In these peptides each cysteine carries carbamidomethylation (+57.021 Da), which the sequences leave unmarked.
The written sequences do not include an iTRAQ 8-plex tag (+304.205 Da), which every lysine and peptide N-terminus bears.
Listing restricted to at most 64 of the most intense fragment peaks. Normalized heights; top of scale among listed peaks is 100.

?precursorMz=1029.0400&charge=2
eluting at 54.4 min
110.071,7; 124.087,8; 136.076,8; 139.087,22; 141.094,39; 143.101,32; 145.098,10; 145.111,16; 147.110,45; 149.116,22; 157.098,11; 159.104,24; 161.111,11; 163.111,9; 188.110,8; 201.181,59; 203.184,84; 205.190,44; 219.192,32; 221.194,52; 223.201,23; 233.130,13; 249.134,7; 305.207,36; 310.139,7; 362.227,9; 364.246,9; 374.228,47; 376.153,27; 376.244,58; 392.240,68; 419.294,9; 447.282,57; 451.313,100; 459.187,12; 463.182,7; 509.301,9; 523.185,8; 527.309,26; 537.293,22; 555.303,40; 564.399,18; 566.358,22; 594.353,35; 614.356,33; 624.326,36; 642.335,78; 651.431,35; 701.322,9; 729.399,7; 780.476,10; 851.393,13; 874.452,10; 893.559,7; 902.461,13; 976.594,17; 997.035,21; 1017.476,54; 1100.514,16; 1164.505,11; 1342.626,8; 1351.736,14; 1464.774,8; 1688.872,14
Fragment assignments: 451.313 -> y1 +K; 564.399 -> y2 +I; 651.431 -> y3 +S; 780.476 -> y4 +E; 893.559 -> y5 +L; 392.240 -> b1 +S; 555.303 -> b2 +Y; 642.335 -> b3 +S; 902.461 -> b5 +PY; 1017.476 -> b6 +D; 1164.505 -> b7 +M(+15.99); 976.594 -> y6-CH4SO; 1351.736 -> y9-CH4SO; 537.293 -> b2-H2O; 624.326 -> b3-H2O; 1100.514 -> b7-CH4SO; 364.246 -> a1; 527.309 -> a2; 614.356 -> a3; 874.452 -> a5; 997.035 -> prec-CH4SO++; 376.153 -> int. DM(+15.99)L; 463.182 -> int. SPYD; 523.185 -> int. PYDM(+15.99); 136.076 -> imm. Y
Shortlist:
  SYSPYDM(+15.99)LESIK, 99%
PTMs: oxidation on M7 | Calculated monoisotopic mass: 2056.0648 Da | Matched intensity: 42% | Backbone bonds with an ion: 10 of 11 | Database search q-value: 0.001

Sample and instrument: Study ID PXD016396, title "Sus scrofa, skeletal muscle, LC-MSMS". The sample was sourced from Sus scrofa domesticus. Weaned piglets were fed a control diet (1.31% lysine), a lysine-deficient diet (0.83%), or a lysine-deficient diet followed by rescue with the control level, to test whether satellite cells and the mTORC1 pathway mediate lysine-driven muscle growth. Longissimus dorsi muscle from day 28 was analysed by 8-plex iTRAQ proteomics, with the three diet groups multiplexed in each run. Sample conditions: run type: fraction series; strain: Duroc x Landrace x Large White crossbred; material: longissimus dorsi skeletal muscle; multiplexed diets: control (1.31% lysine), lysine deficiency (0.83% lysine), lysine rescue, pooled reference; fraction: 12. The enzyme used for digestion was trypsin. Instrument: Orbitrap Fusion (fragmentation by HCD).